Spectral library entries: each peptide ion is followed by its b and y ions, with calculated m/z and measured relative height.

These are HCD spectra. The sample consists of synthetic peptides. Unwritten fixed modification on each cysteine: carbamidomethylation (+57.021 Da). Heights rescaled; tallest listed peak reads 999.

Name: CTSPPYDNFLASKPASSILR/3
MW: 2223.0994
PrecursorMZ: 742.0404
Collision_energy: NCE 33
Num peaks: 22
175.119 124 y(1)
262.086 266 b(2)
288.203 15 y(2)
349.118 116 b(3)
372.224 93 y(7)^2
436.272 22 y(8)^2
571.848 16 y(11)^2
575.351 60 y(5)
646.388 56 y(6)
702.404 21 y(13)^2
743.441 867 y(7)
759.917 63 y(14)^2
841.449 97 y(15)^2
871.536 57 y(8)
889.975 440 y(16)^2
938.502 999 y(17)^2
958.568 239 y(9)
982.018 145 y(18)^2
1029.605 301 y(10)
1142.689 154 y(11)
1289.758 31 y(12)
1403.801 27 y(13)

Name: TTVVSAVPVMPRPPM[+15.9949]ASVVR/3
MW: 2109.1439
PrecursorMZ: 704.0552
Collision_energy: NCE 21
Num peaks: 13
203.103 48 b(2)
302.171 68 b(3)
401.239 65 b(4)
488.271 20 b(5)
559.309 51 b(6)
563.313 33 y(10)^2
658.377 80 b(7)
726.894 999 y(13)^2
776.429 200 y(14)^2
811.947 155 y(15)^2
855.463 415 y(16)^2
904.997 250 y(17)^2
954.531 82 y(18)^2

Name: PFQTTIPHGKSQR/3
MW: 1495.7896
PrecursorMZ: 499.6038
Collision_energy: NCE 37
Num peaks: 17
175.119 170 y(1)
245.128 125 b(2)
303.178 27 y(2)
356.696 179 y(6)^2
373.187 92 b(3)
390.210 48 y(3)
405.222 270 y(7)^2
518.305 45 y(4)
562.812 26 y(10)^2
575.326 381 y(5)
626.841 19 y(11)^2
700.376 25 y(12)^2
712.385 154 y(6)
809.438 999 y(7)
922.522 69 y(8)
1023.569 68 y(9)
1124.617 97 y(10)

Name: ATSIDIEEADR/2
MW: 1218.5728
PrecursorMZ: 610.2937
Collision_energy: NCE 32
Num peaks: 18
173.092 164 b(2)
175.119 206 y(1)
260.124 37 b(3)
290.146 24 y(2)
361.183 98 y(3)
366.680 8 y(6)^2
373.208 9 b(4)
480.735 12 y(8)^2
488.235 35 b(5)
490.226 172 y(4)
524.251 5 y(9)^2
574.775 3 y(10)^2
619.268 432 y(5)
732.352 387 y(6)
847.379 999 y(7)
960.463 201 y(8)
1047.495 401 y(9)
1148.543 12 y(10)

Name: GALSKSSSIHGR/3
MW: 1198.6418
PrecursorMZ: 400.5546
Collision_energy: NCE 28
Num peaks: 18
129.066 140 b(2)
175.119 53 y(1)
185.103 328 y(3)^2
232.140 200 y(2)
242.150 113 b(3)
285.161 123 y(5)^2
329.182 79 b(4)
369.199 510 y(3)
372.193 259 y(7)^2
436.241 406 y(8)^2
479.757 999 y(9)^2
482.283 82 y(4)
484.762 240 b(10)^2
536.299 619 y(10)^2
569.315 119 y(5)
656.347 155 y(6)
718.373 125 b(8)
743.379 600 y(7)

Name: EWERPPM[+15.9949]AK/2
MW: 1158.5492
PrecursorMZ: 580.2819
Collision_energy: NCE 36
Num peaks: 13
147.113 999 y(1)
218.150 562 y(2)
316.129 260 b(2)
349.666 72 b(5)^2
358.200 88 y(6)^2
462.238 74 y(4)
515.761 203 y(8)^2
559.291 481 y(5)
601.273 501 b(4)
698.326 177 b(5)
715.392 190 y(6)
844.435 549 y(7)
1013.451 93 b(8)

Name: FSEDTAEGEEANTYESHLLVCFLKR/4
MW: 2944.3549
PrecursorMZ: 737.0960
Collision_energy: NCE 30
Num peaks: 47
175.119 284 y(1)
235.108 458 b(2)
282.187 25 y(4)^2
303.214 81 y(2)
362.202 45 y(5)^2
364.150 82 b(3)
411.736 44 y(6)^2
416.298 69 y(3)
424.913 19 y(10)^3
468.278 22 y(7)^2
479.177 255 b(4)
522.282 48 y(12)^3
524.820 49 y(8)^2
555.964 58 y(13)^3
563.366 115 y(4)
580.225 154 b(5)
593.350 132 y(9)^2
593.979 57 y(14)^3
617.658 83 y(15)^3
636.866 286 y(10)^2
651.262 207 b(6)
660.672 30 y(16)^3
701.387 493 y(11)^2
703.686 28 y(17)^3
722.693 24 y(18)^3
723.397 386 y(5)
780.305 186 b(7)
782.919 773 y(12)^2
789.386 45 y(20)^3
822.465 271 y(6)
823.069 31 y(21)^3
833.443 666 y(13)^2
837.326 115 b(8)
890.464 999 y(14)^2
925.983 758 y(15)^2
935.549 352 y(7)
966.369 150 b(9)
990.504 467 y(16)^2
1048.634 176 y(8)
1055.025 80 y(17)^2
1083.536 522 y(18)^2
1095.411 77 b(10)
1148.057 203 y(19)^2
1183.576 82 y(20)^2
1185.693 58 y(9)
1272.724 99 y(10)
1401.767 59 y(11)

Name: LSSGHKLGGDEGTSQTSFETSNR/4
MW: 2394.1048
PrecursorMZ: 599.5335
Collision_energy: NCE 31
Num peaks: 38
175.119 135 y(1)
201.123 143 b(2)
239.124 19 y(4)^2
289.162 67 y(2)
345.177 11 b(4)
376.194 273 y(3)
377.180 100 y(6)^2
413.870 9 b(13)^3
420.696 13 y(7)^2
471.220 13 y(8)^2
476.746 41 b(10)^2
477.242 953 y(4)
482.236 64 b(5)
519.250 34 b(16)^3
541.267 60 b(11)^2
569.778 98 b(12)^2
597.283 24 b(18)^3
606.284 999 y(5)
610.331 64 b(6)
620.302 240 b(13)^2
640.297 19 b(19)^3
663.818 288 b(14)^2
723.415 37 b(7)
727.847 241 b(15)^2
753.353 839 y(6)
778.371 61 b(16)^2
780.436 17 b(8)
821.887 65 b(17)^2
837.458 12 b(9)
840.385 356 y(7)
895.421 12 b(18)^2
941.432 163 y(8)
952.485 47 b(10)
957.445 10 y(18)^2
1081.527 29 b(11)
1138.549 23 b(12)
1239.596 31 b(13)
1326.628 17 b(14)

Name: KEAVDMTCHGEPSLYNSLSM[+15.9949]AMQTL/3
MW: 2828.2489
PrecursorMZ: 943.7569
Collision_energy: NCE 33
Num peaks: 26
132.102 573 y(1)
233.150 999 y(2)
258.145 96 b(2)
329.182 131 b(3)
361.208 314 y(3)
428.250 146 b(4)
492.249 62 y(4)
536.731 79 b(9)^2
543.277 250 b(5)
565.242 145 b(10)^2
629.763 732 b(11)^2
674.318 74 b(6)
721.806 210 b(13)^2
775.365 99 b(7)
778.348 541 b(14)^2
859.879 448 b(15)^2
916.901 430 b(16)^2
960.417 496 b(17)^2
1016.959 182 b(18)^2
1060.475 174 b(19)^2
1072.455 89 b(9)
1129.476 101 b(10)
1133.993 91 b(20)^2
1169.511 173 b(21)^2
1235.031 83 b(22)^2
1258.519 309 b(11)

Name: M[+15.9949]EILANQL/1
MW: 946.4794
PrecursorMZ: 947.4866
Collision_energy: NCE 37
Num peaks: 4
260.160 34 y(2)
277.085 827 b(2)
390.169 999 b(3)
503.253 55 b(4)